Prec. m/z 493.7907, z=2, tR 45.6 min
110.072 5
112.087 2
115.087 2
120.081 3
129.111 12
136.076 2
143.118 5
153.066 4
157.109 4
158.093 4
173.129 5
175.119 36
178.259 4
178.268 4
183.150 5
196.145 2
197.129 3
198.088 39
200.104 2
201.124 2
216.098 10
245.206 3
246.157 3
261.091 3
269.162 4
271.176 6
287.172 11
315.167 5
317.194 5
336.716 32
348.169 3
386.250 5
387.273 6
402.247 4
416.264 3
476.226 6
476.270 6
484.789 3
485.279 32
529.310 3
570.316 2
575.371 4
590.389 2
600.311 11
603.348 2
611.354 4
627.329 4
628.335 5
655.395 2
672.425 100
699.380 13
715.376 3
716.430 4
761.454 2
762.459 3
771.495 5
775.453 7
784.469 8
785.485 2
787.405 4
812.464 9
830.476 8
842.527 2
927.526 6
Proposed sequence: unidentified

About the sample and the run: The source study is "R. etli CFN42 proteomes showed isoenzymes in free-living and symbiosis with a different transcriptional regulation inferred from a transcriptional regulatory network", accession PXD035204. Source organism: Rhizobium etli CFN 42. The protease here was trypsin. The fragmentation method was HCD, and the measurements were made on LTQ.